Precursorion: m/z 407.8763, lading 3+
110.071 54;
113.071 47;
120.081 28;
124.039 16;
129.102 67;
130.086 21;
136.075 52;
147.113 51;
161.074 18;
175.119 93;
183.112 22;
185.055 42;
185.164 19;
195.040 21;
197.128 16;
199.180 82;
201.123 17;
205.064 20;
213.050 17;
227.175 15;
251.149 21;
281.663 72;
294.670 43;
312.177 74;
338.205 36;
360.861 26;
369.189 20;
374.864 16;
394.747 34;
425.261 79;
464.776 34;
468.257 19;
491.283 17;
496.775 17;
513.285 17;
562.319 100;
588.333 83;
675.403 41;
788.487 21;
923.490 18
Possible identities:
  DNGM[Oxidation]LLHIHR (near certain, 99%)
PTMs: oxidation on M4; Molecular formula: C51H84N18O15S; Calculated monoisotopic mass: 1220.6084 Da; Bonds covered: 7 of 9; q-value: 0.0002; Observed mass: 1220.607 Da; Stretches of unproven order: D1-N2, G3-M4
Ion assignments: 175.119 y1; 312.177 y2; 425.261 y3; 562.319 y4; 281.663 y4++; 675.403 y5; 338.205 y5++; 788.487 y6; 394.747 y6++; 496.775 y8++; 464.776 y8-CH4SO++; 213.050 b2-NH3; 199.180 internal LL-CO; 205.064 internal GM[Oxidation]; 227.175 internal LL; 251.149 internal LH; 110.071 imm. H

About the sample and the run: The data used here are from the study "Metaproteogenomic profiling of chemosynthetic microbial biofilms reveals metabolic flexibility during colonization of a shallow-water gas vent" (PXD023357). The sample: organism: microbial mat metagenome (Epsilon- and Gammaproteobacteria); material: filamentous microbial biofilm; setting: shallow-water marine gas vent, about 3 m depth; extract: total protein, Laemmli buffer and urea, in-gel trypsin digest; method: label-free nanoLC-MS/MS, C18, Q Exactive HF, data-dependent acquisition. Digestion of the proteins employed trypsin.